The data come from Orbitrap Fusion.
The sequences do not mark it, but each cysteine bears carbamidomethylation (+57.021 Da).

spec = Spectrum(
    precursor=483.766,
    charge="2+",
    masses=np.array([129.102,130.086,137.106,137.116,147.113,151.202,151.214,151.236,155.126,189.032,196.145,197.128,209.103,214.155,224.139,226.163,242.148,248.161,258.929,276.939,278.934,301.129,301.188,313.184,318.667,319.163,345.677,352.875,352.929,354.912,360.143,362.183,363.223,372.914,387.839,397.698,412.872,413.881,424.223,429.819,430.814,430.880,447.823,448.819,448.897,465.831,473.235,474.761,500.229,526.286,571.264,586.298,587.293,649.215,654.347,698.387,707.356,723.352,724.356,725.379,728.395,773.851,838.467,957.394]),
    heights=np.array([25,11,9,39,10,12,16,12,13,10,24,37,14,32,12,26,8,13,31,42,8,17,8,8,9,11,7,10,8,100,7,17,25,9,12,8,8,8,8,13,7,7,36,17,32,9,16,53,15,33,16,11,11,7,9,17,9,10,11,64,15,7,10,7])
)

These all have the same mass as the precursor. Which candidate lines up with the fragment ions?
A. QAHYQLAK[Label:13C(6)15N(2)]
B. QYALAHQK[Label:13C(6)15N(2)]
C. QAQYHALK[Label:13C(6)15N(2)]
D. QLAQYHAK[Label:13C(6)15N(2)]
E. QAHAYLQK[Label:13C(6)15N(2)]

D - QLAQYHAK[Label:13C(6)15N(2)].

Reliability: 99%
Matched peaks:
y1-18	137.116
y1	155.126
a2	214.155
b2-18	224.139
y2	226.163
b2	242.148
b3	313.184
y5-17^2	319.163
b6-18^2	362.183
y3	363.223
b7-18^2	397.698
b4-17	424.223
prec-18^2	474.761
int AQYH	500.229
y4	526.286
b5-18	586.298
y5	654.347
b6-18	723.352
y6	725.379
y7	838.467